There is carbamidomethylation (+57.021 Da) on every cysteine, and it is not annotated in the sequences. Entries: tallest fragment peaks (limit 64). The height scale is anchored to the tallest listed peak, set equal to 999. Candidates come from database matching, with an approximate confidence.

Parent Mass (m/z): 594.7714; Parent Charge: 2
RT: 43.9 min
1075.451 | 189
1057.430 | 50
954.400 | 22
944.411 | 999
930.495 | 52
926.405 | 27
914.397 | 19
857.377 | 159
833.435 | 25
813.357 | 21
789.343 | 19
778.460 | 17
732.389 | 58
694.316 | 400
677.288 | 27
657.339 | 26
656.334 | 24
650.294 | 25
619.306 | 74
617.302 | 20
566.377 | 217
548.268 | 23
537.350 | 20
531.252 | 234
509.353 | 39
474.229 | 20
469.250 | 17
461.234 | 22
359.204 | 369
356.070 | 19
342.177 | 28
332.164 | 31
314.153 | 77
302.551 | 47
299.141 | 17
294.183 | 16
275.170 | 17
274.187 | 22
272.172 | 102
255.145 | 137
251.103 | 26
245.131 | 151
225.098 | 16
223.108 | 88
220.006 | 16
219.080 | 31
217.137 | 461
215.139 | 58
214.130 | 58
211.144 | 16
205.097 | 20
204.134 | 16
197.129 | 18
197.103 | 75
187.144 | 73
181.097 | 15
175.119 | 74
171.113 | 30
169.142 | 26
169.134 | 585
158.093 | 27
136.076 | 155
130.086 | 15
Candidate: IMSYYGDSPR, confident
Mass error: +0.1 ppm
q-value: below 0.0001
From protein: 4-hydroxy-3-methylbut-2-en-1-yl diphosphate synthase (ferredoxin), chloroplastic (KK1_038311, A0A151RCK5)
Protein positions: 246-255
Protein's organism: Cajanus cajan
Precursor neutral mass: 1187.528 Da
What each peak is:
136.08 → immonium Y
158.09 → y1-NH3+
175.12 → y1+
217.14 → a2+
219.08 → int. MS
223.11 → int. SY-CO
245.13 → b2+
251.10 → int. SY
255.15 → y2-NH3+
272.17 → y2+
314.15 → b3-H2O+
332.16 → b3+
342.18 → y3-NH3+
359.20 → y3+
474.23 → y4+
531.25 → y5+
677.29 → y6-NH3+
694.32 → y6+
857.38 → y7+
926.41 → y8-H2O+
944.41 → y8+
1075.45 → y9+

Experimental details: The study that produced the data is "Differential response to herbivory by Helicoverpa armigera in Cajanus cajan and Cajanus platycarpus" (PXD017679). Sample species: Cajanus cajan. The sample: material: leaf. Protein digestion was performed with trypsin. Instrument for these spectra: Q Exactive HF.